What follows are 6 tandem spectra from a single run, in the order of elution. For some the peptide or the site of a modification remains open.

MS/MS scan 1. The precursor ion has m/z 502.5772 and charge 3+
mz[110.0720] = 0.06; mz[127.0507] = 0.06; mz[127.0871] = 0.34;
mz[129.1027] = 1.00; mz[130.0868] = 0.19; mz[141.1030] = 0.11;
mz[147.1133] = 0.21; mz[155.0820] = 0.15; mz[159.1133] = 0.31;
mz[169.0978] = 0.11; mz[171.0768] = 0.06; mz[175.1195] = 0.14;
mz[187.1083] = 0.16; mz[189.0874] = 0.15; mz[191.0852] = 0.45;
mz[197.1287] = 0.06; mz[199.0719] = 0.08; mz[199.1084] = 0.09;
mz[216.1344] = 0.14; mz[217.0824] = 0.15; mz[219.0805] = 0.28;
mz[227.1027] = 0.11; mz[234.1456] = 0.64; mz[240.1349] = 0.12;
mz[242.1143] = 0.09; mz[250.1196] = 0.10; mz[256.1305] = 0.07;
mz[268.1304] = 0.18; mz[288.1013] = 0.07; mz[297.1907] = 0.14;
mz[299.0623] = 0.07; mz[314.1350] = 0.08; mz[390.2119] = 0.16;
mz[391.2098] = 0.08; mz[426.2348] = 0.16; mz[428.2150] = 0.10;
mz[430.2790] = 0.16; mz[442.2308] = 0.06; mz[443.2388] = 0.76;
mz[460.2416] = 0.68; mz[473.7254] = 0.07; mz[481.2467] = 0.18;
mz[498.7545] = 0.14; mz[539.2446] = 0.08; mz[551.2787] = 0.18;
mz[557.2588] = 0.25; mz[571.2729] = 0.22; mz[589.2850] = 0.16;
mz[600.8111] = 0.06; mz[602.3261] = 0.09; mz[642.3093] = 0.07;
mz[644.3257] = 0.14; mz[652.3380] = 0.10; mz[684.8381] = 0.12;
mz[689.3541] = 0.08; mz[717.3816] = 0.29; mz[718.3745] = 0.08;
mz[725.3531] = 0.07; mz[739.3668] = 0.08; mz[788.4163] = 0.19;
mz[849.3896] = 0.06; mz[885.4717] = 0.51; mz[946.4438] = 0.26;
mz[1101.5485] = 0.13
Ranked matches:
- M(ox)ASVSEPAKEPESK [high]
Monoisotopic mass: 1504.7079 Da; From protein: Succinate dehydrogenase [ubiquinone] iron-sulfur subunit, mitochondrial (SdhB, T1QD46); Protein positions: 30-43; Precursor neutral mass: 1504.710 Da
Fragment ions:
129.1027	y1-H2O
443.2388	y8(2+)
460.2416	y4
234.1456	y2
885.4717	y8
191.0852	a2
159.1133	SV-CO internal
717.3816	y6
219.0805	b2
557.2588	b6-CH4SO
571.2729	y5-H2O
147.1133	y1
130.0868	y1-NH3
788.4163	y7
551.2787	y10(2+)
481.2467	prec-CH4SO(3+)
187.1083	SV internal
589.2850	y5
426.2348	EPAK internal
189.0874	SE-CO internal
155.0820	b2-CH4SO
217.0824	SE internal
216.1344	y2-H2O
297.1907	PAK internal
644.3257	y12(2+)
498.7545	y9-H2O(2+)
1101.5485	y10
169.0978	PA internal
227.1027	EP internal
141.1030	PA-CO internal
428.2150	b5-CH4SO
199.1084	EP-CO internal
242.1143	b3-CH4SO
314.1350	SEP internal
199.0719	SE-H2O internal
288.1013	b3-H2O
725.3531	b8-CH4SO
442.2308	y4-H2O
600.8111	y11(2+)

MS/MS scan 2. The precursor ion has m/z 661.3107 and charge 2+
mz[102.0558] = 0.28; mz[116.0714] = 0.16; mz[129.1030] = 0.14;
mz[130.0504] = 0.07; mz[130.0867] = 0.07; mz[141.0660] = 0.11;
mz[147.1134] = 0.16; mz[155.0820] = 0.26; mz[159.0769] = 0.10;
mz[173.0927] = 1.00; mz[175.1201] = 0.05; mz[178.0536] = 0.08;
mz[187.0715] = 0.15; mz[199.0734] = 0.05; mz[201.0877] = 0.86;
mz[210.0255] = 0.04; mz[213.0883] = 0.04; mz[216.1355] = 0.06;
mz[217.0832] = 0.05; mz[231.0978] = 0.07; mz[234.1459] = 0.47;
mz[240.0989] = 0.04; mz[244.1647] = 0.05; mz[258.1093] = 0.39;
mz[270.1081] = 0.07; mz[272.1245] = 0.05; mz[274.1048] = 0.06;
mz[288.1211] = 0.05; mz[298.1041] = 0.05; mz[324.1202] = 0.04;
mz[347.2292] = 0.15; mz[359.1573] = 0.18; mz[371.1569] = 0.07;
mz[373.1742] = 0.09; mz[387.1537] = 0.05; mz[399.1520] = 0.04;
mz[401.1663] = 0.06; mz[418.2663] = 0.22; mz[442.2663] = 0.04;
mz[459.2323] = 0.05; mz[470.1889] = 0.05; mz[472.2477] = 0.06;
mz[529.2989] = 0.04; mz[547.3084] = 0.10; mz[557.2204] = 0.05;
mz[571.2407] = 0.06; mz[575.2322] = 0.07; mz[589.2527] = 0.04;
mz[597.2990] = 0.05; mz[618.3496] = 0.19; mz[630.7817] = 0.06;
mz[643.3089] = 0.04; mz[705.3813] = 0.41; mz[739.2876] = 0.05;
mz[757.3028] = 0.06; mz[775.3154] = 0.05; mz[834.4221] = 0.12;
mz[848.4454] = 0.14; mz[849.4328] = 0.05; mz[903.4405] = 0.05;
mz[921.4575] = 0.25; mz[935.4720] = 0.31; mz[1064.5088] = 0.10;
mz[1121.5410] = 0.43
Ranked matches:
- AEGE(me)SESAEAISK [fairly high]
- AEGESE(me)SAEAISK [very low]
Monoisotopic mass: 1320.6045 Da; From protein: Prohibitin (FUG_LOCUS34979, A0A2H3FK45); Protein positions: 216-228; Precursor neutral mass: 1320.607 Da
Fragment ions (first sequence):
173.0927	a2
201.0877	b2
234.1459	y2
1121.5410	y11
705.3813	y7
258.1093	b3
102.0558	imm. E
921.4575	y9
418.2663	y4
618.3496	y6
359.1573	SAEA internal
147.1134	y1
187.0715	EG internal
347.2292	y3
129.1030	y1-H2O
834.4221	y8
141.0660	SA-H2O internal
159.0769	SA internal
547.3084	y5
1064.5088	y10
373.1742	a4
231.0978	E(me)S internal
270.1081	GE(me)S-H2O internal
130.0867	y1-NH3
401.1663	b4
216.1355	y2-H2O
757.3028	b8-H2O
775.3154	b8
288.1211	GE(me)S internal
272.1245	AEA internal
217.0832	SE internal
199.0734	SE-H2O internal
470.1889	b5-H2O
903.4405	y9-H2O
529.2989	y5-H2O
213.0883	E(me)S-H2O internal
240.0989	b3-H2O

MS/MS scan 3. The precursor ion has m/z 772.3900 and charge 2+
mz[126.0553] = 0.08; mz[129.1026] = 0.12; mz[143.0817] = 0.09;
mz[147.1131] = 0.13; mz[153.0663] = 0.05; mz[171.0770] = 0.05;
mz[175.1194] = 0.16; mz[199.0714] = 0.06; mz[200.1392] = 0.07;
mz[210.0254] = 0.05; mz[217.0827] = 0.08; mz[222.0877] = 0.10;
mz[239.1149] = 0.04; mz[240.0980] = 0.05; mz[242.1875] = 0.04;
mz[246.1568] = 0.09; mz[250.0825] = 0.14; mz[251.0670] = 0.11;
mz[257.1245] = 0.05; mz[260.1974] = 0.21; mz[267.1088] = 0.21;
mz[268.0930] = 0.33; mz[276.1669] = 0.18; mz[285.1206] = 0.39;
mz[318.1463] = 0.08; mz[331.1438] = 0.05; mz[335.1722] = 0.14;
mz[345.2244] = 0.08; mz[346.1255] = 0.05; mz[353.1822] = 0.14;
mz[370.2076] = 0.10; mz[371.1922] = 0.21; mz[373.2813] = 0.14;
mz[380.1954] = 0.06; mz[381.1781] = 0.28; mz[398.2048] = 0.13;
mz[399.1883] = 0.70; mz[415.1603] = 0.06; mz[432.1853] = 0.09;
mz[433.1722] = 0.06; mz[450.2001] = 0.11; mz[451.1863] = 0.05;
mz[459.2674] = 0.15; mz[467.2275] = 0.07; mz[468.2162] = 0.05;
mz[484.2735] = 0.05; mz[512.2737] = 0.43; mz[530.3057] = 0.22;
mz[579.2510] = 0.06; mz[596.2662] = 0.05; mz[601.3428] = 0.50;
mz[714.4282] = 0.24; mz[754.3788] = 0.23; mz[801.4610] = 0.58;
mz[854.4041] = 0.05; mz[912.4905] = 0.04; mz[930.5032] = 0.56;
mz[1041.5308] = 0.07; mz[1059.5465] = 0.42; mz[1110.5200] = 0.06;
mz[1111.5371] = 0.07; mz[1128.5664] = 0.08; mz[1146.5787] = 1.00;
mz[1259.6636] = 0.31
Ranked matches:
- (ac)-QNLSEESLAANVAR [medium]
Precursor neutral mass: 1542.765 Da
Fragment ions:
1146.5787	y11
801.4610	y8
930.5032	y9
601.3428	y6
1059.5465	y10
285.1206	b2
268.0930	b2-NH3
1259.6636	y12
381.1781	b3-NH3
714.4282	y7
530.3057	y5
267.1088	b2-H2O
175.1194	y1
459.2674	y4
398.2048	b3
370.2076	a3
143.0817	a1
246.1568	y2
217.0827	SE internal
1128.5664	y11-H2O
345.2244	y3
467.2275	b4-H2O
1041.5308	y10-H2O
199.0714	SE-H2O internal
380.1954	b3-H2O
346.1255	SEE internal
257.1245	a2
596.2662	b5-H2O
171.0770	b1
912.4905	y9-H2O

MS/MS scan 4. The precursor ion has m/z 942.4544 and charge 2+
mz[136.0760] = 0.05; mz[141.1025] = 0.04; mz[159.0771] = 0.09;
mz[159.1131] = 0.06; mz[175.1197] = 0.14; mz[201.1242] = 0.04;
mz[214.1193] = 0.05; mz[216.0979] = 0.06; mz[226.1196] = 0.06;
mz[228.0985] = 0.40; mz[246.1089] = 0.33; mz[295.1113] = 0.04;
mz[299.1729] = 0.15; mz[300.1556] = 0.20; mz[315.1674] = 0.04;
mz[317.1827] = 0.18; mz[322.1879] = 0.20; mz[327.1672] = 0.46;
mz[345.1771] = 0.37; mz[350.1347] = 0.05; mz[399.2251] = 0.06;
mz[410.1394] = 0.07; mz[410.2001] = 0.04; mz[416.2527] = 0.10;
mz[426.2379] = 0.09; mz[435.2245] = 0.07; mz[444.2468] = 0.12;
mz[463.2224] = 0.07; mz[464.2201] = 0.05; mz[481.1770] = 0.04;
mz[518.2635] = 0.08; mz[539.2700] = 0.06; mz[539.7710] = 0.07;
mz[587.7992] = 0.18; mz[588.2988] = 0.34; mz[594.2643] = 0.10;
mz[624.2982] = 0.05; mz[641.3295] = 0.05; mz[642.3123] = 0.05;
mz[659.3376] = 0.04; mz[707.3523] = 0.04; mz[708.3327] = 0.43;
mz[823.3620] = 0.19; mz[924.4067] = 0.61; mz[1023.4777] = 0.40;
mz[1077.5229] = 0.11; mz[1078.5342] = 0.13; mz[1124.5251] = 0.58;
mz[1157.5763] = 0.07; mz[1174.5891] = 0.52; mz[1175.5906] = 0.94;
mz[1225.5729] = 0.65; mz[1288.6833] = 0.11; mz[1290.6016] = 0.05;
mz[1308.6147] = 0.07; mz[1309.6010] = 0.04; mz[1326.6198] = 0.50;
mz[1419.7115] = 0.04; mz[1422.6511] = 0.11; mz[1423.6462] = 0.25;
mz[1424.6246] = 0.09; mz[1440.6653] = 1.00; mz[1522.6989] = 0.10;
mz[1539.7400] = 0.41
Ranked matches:
- TGSVVNTTTVTDNE(me)EFR [low]
- TGSVVNTTTVTDNEE(me)FR [low]
Precursor neutral mass: 1882.894 Da
Fragment ions (first sequence):
1440.6653	y12
1225.5729	y10
924.4067	y7
1124.5251	y9
1326.6198	y11
327.1672	b4-H2O
708.3327	y5
1539.7400	y13
1023.4777	y8
228.0985	b3-H2O
345.1771	b4
246.1089	b3
1423.6462	y12-NH3
322.1879	y2
823.3620	y6
317.1827	a4
175.1197	y1
444.2468	b5
1422.6511	y12-H2O
416.2527	a5
1522.6989	y13-NH3
426.2379	b5-H2O
159.0771	b2
1308.6147	y11-H2O
216.0979	NT internal
641.3295	b7-H2O
642.3123	b7-NH3
214.1193	VN internal
315.1674	VNT internal
1309.6010	y11-NH3
201.1242	TV internal
659.3376	b7

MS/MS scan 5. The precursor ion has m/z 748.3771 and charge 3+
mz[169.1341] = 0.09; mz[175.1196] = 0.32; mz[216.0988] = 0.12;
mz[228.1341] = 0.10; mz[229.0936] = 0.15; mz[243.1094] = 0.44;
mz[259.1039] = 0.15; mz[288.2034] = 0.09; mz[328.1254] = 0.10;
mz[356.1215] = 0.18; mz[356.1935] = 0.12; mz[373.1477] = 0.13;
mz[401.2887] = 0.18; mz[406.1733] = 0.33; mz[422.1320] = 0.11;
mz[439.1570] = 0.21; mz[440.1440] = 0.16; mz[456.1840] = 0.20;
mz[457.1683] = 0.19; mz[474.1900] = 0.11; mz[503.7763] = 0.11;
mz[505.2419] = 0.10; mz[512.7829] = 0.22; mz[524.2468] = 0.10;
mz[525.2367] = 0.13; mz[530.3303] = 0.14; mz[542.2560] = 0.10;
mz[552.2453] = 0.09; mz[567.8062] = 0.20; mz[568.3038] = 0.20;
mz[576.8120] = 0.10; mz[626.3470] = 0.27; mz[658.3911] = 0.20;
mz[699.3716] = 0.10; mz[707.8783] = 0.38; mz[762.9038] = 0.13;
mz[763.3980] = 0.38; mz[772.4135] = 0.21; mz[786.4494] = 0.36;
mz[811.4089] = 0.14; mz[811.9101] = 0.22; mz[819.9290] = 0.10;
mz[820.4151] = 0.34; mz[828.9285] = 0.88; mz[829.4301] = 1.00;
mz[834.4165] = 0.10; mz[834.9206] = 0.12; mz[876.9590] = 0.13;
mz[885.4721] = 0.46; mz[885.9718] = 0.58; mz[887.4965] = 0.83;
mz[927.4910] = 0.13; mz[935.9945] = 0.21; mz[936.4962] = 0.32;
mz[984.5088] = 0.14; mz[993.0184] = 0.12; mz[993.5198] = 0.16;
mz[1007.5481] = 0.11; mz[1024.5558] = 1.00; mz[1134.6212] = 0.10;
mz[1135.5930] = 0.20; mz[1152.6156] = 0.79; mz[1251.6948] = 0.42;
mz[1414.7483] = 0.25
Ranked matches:
- SGNNTINQYVQHTQELLRQ [high]
Monoisotopic mass: 2242.1091 Da; From protein: Uncharacterized protein (FUG_LOCUS477481, A0A4U9EL60); Protein positions: 156-174; Precursor neutral mass: 2242.109 Da
Fragment ions:
829.4301	y13(2+) 13C
1024.5558	y8
828.9285	y13(2+)
887.4965	y7
1152.6156	y9
885.9718	y14(2+) 13C
885.4721	y14(2+)
243.1094	NQ internal
1251.6948	y10
707.8783	y11(2+)
763.3980	y12-NH3(2+)
786.4494	y6
820.4151	y13-NH3(2+)
406.1733	NQY internal
936.4962	y15(2+) 13C
626.3470	y10(2+)
1414.7483	y11
512.7829	y8(2+)
935.9945	y15(2+)
568.3038	y9-NH3(2+)
1135.5930	y9-NH3
658.3911	y5
456.1840	b5-H2O
567.8062	y9-H2O(2+)
457.1683	b5-NH3
356.1215	b4-NH3
993.5198	y16(2+) 13C
259.1039	b3
229.0936	NN internal
984.5088	y16-NH3(2+)
373.1477	b4
876.9590	y14-NH3(2+)
762.9038	y12-H2O(2+)
356.1935	INQ internal
216.0988	NT internal
993.0184	y16(2+)
503.7763	y8-H2O(2+)
699.3716	y11-NH3(2+)
819.9290	y13-H2O(2+)
228.1341	IN internal
505.2419	NQYV internal
576.8120	y9(2+)

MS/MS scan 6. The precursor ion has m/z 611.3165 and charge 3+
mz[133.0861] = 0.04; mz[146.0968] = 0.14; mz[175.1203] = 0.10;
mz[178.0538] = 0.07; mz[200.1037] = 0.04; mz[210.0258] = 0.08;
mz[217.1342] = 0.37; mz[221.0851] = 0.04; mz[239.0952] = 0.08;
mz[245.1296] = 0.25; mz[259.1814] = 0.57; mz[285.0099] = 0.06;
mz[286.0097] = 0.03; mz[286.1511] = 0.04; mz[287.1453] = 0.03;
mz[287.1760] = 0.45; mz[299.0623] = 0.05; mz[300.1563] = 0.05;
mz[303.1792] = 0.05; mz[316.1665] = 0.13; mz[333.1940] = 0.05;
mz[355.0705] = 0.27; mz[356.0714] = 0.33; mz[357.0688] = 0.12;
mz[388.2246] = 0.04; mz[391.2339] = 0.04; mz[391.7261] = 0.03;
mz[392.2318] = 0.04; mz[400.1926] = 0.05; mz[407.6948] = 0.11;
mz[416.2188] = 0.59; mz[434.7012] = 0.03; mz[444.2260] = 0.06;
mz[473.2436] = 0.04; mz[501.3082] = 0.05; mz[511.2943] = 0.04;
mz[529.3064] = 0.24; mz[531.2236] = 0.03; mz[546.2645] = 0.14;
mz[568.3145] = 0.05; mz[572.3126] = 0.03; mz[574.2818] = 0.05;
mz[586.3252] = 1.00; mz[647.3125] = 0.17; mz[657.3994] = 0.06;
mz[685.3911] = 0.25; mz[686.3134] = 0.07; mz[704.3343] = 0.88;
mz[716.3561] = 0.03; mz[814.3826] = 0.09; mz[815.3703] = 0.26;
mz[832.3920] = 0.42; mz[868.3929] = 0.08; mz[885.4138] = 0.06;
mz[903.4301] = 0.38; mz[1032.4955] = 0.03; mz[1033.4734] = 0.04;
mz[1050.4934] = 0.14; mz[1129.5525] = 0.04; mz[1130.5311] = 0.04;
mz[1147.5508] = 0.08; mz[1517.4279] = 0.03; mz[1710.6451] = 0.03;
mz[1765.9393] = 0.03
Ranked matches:
- (+26)-LFELGVPFAQGTENQR [fairly high]
Monoisotopic mass: 1830.9264 Da; From protein: Cytochrome c peroxidase, mitochondrial (CCP1, Q4ING3); Protein positions: 334-349; Precursor neutral mass: 1830.928 Da
Fragment ions:
586.3252	b5
704.3343	y6
416.2188	b3
259.1814	a2
287.1760	b2
832.3920	y7
903.4301	y8
217.1342	PF-CO internal
815.3703	y7-NH3
245.1296	PF internal
685.3911	b6
529.3064	b4
647.3125	y5
546.2645	y4
1050.4934	y9
316.1665	PFA internal
407.6948	y7-H2O(2+)
175.1203	y1
814.3826	y7-H2O
1147.5508	y10
657.3994	a6
885.4138	y8-H2O
444.2260	PFAQ internal
568.3145	b5-H2O
300.1563	ELG internal
400.1926	y3-NH3
574.2818	y10(2+)
501.3082	a4
303.1792	y2
1130.5311	y10-NH3
200.1037	AQ internal
511.2943	b4-H2O
1033.4734	y9-NH3
286.1511	y2-NH3
388.2246	a3
1032.4955	y9-H2O

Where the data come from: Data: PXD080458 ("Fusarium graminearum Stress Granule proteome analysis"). Origin (species): Fusarium graminearum. Sample conditions: extract: stress granule-enriched fraction. Digestion enzyme: trypsin. Spectrometer: Q Exactive.